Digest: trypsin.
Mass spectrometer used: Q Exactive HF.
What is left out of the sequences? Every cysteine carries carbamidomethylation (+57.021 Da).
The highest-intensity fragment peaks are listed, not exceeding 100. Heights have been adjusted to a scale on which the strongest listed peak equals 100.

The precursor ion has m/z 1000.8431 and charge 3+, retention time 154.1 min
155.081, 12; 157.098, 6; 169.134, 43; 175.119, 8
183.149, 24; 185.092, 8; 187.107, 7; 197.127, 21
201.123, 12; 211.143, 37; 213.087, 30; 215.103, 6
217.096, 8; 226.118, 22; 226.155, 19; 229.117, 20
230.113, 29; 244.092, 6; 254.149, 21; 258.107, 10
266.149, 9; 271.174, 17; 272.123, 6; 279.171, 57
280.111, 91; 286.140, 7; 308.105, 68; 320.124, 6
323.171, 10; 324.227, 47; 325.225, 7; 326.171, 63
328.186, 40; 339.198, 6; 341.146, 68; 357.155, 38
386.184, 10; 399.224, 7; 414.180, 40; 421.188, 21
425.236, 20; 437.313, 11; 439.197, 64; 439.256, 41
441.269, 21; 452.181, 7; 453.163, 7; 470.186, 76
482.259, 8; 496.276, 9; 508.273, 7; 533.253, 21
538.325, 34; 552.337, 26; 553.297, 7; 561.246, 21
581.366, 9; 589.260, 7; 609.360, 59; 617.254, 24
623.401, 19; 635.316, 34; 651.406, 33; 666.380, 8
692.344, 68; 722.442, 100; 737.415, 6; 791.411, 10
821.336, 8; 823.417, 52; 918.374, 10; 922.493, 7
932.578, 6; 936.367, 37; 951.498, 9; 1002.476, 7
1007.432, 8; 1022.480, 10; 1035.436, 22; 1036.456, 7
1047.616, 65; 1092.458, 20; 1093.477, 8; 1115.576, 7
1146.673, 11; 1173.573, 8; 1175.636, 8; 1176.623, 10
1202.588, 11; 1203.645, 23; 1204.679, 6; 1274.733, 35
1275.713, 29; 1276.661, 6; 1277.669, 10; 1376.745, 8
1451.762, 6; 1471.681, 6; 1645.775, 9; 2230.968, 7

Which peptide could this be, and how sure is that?
LPIIDVAPLDVGAPDQEFGFDVGPVCFL
Certainty: confident, 99%

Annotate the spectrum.
a2	183.149
b2	211.143
GAP internal	226.118
VGP internal	254.149
DVG internal	272.123
y2	279.171
DVA internal	286.140
GFD internal	320.124
b3	324.227
PLD internal	326.171
IDV internal	328.186
PDQ internal	341.146
PVC internal	357.155
IDVA internal	399.224
GPVC internal	414.180
y3-H2O	421.188
PLDV internal	425.236
b4	437.313
y3	439.197
PIID internal	439.256
IIDV internal	441.269
PDQE internal	470.186
PLDVG internal	482.259
PIIDV internal	538.325
b5	552.337
PLDVGA internal	553.297
PIIDVA internal	609.360
PDQEF internal	617.254
y5	635.316
b6	651.406
y6	692.344
b7	722.442
y7	791.411
b9	932.578
b11	1146.673
b13	1274.733